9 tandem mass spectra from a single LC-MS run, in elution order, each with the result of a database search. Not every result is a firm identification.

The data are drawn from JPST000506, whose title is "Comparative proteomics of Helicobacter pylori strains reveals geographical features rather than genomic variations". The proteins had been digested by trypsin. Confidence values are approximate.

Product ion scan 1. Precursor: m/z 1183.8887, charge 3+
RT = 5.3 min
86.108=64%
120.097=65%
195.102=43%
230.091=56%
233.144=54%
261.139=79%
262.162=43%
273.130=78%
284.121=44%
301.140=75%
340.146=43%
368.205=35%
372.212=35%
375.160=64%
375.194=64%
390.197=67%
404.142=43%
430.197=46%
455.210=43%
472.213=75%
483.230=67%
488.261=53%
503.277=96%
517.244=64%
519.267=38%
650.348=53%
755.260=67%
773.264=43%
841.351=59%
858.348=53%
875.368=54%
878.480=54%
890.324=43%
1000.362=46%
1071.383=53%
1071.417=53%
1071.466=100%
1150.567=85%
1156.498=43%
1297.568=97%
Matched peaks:
273.130  a2
301.140  b2
340.146  b3-H2O
375.160  int(PYN)
390.197  y4
404.142  int(SSDN)
430.197  int(SDNL)
503.277  y5
650.348  y6
755.260  b7-H2O
773.264  b7
878.480  y8
1071.466  b10
1150.567  y11
1297.568  b12
Suggested sequence: YHGNGEDLNALISSDNLVPYNISGQDLFLGADK
Probability correct: 90%
Other contenders: none
Mods: none
Calculated mass: 3548.7060 Da
Precursor mass error: -17.4 ppm

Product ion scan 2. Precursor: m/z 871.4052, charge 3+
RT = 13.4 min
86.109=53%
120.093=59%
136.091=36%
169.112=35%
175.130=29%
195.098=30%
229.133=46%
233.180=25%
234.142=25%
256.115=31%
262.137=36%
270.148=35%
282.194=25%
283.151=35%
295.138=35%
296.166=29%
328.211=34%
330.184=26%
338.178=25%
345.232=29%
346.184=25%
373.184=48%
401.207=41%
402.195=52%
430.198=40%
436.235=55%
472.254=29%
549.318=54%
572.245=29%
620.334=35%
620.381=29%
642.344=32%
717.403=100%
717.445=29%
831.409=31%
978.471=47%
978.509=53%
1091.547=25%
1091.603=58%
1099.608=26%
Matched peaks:
436.235  y3
472.254  int(LFNP)
549.318  y4
620.334  y5
717.403  y6
978.509  y8
1091.603  y9
Suggested sequence: GSQSFM[Oxidation]FGYGAGTDVLFNPAIFNR
Probability correct: 90%
Other contenders: none
Mods: oxidation on M6
Calculated mass: 2611.2166 Da
Precursor mass error: -8.7 ppm

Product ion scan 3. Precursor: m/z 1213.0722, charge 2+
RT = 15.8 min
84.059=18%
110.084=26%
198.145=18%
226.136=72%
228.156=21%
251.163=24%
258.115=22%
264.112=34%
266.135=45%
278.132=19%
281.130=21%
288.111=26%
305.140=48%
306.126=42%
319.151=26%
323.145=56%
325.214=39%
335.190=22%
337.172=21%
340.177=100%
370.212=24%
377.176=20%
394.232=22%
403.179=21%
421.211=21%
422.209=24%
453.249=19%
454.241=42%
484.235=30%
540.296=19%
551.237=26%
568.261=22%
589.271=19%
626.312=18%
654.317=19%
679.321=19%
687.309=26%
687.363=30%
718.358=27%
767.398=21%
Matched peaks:
323.145  b3-NH3
421.211  b4-H2O
422.209  y4
551.237  b5-NH3
568.261  b5
679.321  b6-NH3
687.309  y6
718.358  y13-H2O++
Suggested sequence: NPQVEQYLNSLTTHLHQAFGQ
Probability correct: 60%
Other contenders: none

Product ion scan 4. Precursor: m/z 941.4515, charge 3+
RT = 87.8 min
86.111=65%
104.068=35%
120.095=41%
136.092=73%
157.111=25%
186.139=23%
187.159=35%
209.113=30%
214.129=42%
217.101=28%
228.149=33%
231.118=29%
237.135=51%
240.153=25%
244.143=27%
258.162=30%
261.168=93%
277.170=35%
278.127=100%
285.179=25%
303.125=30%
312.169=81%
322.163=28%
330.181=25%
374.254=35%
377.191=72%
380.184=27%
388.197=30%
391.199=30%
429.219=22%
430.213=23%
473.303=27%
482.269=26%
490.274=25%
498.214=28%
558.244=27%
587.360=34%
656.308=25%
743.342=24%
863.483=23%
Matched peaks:
374.254  y3
473.303  y4
587.360  y5
656.308  b7-NH3
743.342  b8-NH3
863.483  y7
Suggested sequence: VGTMGNLSDMFTYGVGIDTLYNVINK
Probability correct: 60%
Other contenders: none

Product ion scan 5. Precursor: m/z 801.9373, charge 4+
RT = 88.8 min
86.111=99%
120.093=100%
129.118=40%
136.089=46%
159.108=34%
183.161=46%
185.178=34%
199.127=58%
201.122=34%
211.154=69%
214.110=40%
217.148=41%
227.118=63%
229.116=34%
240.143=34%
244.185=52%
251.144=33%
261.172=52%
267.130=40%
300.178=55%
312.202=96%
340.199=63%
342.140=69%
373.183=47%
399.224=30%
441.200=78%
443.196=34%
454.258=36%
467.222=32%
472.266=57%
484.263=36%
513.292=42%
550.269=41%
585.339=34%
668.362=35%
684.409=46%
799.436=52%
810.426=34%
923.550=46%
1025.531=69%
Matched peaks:
340.199  y3-H2O
585.339  y5
684.409  y6
799.436  y7
1025.531  y9
Suggested sequence: IVKENPEIIFIWWISPLTPEDVLNNPK
Probability correct: 85%
Other contenders: none
Mods: none
Calculated mass: 3203.7271 Da
Precursor mass error: -2.2 ppm

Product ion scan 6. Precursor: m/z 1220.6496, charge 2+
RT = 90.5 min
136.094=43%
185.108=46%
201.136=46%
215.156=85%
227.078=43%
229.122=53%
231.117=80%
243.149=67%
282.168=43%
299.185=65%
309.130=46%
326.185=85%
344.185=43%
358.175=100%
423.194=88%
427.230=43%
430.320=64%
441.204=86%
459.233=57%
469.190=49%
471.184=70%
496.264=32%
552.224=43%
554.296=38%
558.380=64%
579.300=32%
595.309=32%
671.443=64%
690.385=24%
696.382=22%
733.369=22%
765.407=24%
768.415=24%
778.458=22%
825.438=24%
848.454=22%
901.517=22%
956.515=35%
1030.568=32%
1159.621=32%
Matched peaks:
358.175  b3
554.296  b5-H2O
558.380  y5
671.443  y6
901.517  y8
1030.568  y9
1159.621  y10
Suggested sequence: LEDITEILGLAIEEETIQGILK
Probability correct: 90%
Other contenders: none
Mods: none
Calculated mass: 2439.3360 Da
Precursor mass error: -21.0 ppm

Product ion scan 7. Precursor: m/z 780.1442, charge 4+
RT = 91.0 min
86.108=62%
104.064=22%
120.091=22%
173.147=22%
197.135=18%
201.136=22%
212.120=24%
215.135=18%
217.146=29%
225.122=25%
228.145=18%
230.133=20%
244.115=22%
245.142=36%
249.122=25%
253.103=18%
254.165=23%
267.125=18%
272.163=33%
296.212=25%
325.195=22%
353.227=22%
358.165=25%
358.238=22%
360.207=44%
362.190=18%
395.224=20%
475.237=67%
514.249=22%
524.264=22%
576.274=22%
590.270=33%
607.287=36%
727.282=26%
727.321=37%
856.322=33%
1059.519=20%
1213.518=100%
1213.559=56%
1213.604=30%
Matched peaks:
272.163  int(ASL)
360.207  y3
475.237  y4
576.274  b5
590.270  y5
607.287  y10++
727.321  y6
856.322  y7
1213.559  y10
Suggested sequence: VTLM[Oxidation]DLSSSMLVGVAASLIPFLEHDDANR
Probability correct: 80%
Other contenders: VTLMDLSSSM[Oxidation]LVGVAASLIPFLEHDDANR (10%)
The fragments leave the site open.

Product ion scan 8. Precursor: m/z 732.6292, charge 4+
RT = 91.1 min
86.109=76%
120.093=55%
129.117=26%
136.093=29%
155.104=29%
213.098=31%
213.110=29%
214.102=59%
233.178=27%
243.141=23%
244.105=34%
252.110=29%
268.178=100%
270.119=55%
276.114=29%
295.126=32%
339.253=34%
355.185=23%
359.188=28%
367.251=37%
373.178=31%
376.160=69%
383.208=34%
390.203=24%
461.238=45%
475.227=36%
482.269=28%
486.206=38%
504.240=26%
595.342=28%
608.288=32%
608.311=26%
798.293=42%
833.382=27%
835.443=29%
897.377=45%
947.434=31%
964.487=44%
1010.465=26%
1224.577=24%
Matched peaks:
373.178  y3-NH3
390.203  y3
461.238  y4
475.227  int(PDYV)
608.311  y5
798.293  b6
833.382  b7-CH4SO
835.443  y7
897.377  b7
947.434  y8-NH3
964.487  y8
1010.465  b8
Suggested sequence: FM[Oxidation]QPDYVLVIDPGLVFIENIFANEK
Probability correct: 90%
Other contenders: none
Mods: oxidation on M2
Calculated mass: 2926.4827 Da
Precursor mass error: +1.7 ppm

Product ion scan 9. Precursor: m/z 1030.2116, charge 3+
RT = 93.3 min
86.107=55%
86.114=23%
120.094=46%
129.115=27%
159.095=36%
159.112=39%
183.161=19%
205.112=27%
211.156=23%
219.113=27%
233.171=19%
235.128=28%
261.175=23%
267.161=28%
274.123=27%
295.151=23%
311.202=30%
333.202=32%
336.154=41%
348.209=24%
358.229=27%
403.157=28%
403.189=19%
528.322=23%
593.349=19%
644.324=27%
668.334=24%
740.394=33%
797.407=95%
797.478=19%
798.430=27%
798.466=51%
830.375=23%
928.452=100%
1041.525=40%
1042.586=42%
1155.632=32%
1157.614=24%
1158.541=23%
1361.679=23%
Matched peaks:
403.157  b4
593.349  y5
740.394  y6
797.407  y7
928.452  y8
1041.525  y9
1157.614  b11-H2O
1158.541  b11-NH3
1361.679  b12
Suggested sequence: ESADISKPIFSWILYALLLMGFFISAR
Probability correct: 90%
Other contenders: none
Mods: none
Calculated mass: 3087.6507 Da
Precursor mass error: -12.2 ppm